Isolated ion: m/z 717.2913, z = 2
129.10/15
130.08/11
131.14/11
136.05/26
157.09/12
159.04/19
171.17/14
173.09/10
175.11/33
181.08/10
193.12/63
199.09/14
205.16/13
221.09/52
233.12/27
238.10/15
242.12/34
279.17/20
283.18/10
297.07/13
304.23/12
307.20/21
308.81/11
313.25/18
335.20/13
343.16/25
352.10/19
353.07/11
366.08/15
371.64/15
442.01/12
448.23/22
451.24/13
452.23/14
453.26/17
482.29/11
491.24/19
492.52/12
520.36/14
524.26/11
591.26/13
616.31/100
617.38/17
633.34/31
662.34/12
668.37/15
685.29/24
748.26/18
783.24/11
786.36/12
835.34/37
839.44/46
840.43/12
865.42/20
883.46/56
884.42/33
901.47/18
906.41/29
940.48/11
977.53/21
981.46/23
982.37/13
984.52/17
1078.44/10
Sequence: GYMTPTS(ph)PAGSER
Match probability: 0.98
Modifications: phosphorylation on S7
Formula: C56H89N16O24PS
Calculated mass: 1432.5694 Da
Error: -0.9 ppm
Source protein: Protein bassoon (Bsn, O88737)
Measured neutral mass: 1432.568 Da
Residues whose order the peaks leave open: G1-Y2, P5-T6, P8-A9, G10-S11
Marked peaks: [(136.05, "imm Y"), (157.09, "y(1)-H2O"), (175.11, "y(1)"), (193.12, "a(2)"), (221.09, "b(2)"), (304.23, "y(2)"), (308.81, "y(6)(2+)"), (352.10, "b(3)"), (448.23, "y(4)"), (453.26, "b(4)"), (491.24, "y(9)(2+)"), (616.31, "y(6)"), (617.38, "y(6)+i"), (633.34, "b(6)-H2O"), (668.37, "precursor-H3PO4(2+)"), (685.29, "y(7)-H3PO4"), (783.24, "y(7)"), (786.36, "y(8)-H3PO4"), (883.46, "y(9)-H3PO4"), (981.46, "y(9)"), (982.37, "y(9)+i"), (984.52, "y(10)-H3PO4")]

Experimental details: Organism of origin: Mus musculus. Instrument for these spectra: Orbitrap Fusion Lumos. The fragment scans are low resolution (about ±0.5 m/z).